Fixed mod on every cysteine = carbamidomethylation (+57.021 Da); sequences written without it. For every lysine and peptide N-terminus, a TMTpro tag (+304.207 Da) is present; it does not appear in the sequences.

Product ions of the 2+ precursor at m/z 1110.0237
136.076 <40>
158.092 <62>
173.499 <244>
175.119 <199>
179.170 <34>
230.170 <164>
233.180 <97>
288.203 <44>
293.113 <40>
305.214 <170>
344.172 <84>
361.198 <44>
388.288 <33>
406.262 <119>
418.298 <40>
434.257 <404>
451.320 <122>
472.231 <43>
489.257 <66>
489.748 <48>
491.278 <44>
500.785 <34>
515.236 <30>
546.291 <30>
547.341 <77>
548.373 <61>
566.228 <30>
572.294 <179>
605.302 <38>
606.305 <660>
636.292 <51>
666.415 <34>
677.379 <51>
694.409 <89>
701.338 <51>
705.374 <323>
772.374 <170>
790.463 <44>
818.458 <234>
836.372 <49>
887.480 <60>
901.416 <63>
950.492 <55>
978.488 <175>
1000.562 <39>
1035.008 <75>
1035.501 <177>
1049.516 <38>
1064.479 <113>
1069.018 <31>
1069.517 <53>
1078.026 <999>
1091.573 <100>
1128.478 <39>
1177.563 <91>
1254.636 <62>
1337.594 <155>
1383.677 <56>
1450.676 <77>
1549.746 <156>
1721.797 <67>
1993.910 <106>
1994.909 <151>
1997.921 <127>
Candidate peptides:
#1 EGDVICIYEAEM(ox)QWR - 0.99
Modified residues: oxidation on M12
Precursor mass error: -1.4 ppm
Share of listed intensity explained: 72%
Cleavages seen: 13 of 14
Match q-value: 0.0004
From protein: NADH dehydrogenase [ubiquinone] 1 beta subcomplex subunit 10 (Ndufb10, A6HCX0)
Neutral mass: 2218.033 Da
Interpreted peaks:
136.076 <40> <Y immonium>
158.092 <62> <y1-NH3+>
173.499 <244> <none>
175.119 <199> <y1+>
179.170 <34> <none>
230.170 <164> <none>
233.180 <97> <none>
288.203 <44> <none>
293.113 <40> <none>
305.214 <170> <intact tag>
344.172 <84> <y2-NH3+>
361.198 <44> <y2+>
388.288 <33> <none>
406.262 <119> <a1+>
418.298 <40> <none>
434.257 <404> <b1+>
451.320 <122> <none>
472.231 <43> <y3-NH3+>
489.257 <66> <y3+>
489.748 <48> <none>
491.278 <44> <b2+>
500.785 <34> <none>
515.236 <30> <none>
546.291 <30> <none>
547.341 <77> <none>
548.373 <61> <none>
566.228 <30> <int CIYE>
572.294 <179> <y4-CH4SO+>
605.302 <38> <none>
606.305 <660> <b3+>
636.292 <51> <y4+>
666.415 <34> <none>
677.379 <51> <a4+>
694.409 <89> <none>
701.338 <51> <y5-CH4SO+>
705.374 <323> <b4+>
772.374 <170> <y6-CH4SO+>
790.463 <44> <a5+>
818.458 <234> <b5+>
836.372 <49> <y6+>
887.480 <60> <none>
901.416 <63> <y7-CH4SO+>
950.492 <55> <a6+>
978.488 <175> <b6+>
1000.562 <39> <none>
1035.008 <75> <none>
1035.501 <177> <none>
1049.516 <38> <none>
1064.479 <113> <y8-CH4SO+>
1069.018 <31> <none>
1069.517 <53> <none>
1078.026 <999> <precursor-CH4SO++>
1091.573 <100> <b7+>
1128.478 <39> <y8+>
1177.563 <91> <y9-CH4SO+>
1254.636 <62> <b8+>
1337.594 <155> <y10-CH4SO+>
1383.677 <56> <b9+>
1450.676 <77> <y11-CH4SO+>
1549.746 <156> <y12-CH4SO+>
1721.797 <67> <y14-CH4SO+>
1993.910 <106> <none>
1994.909 <151> <none>
1997.921 <127> <none>

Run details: Sample species: Rattus norvegicus. Experimental condition: material: whole brain. The proteins were cleaved with trypsin. Recorded with HCD fragmentation (instrument: Orbitrap Fusion).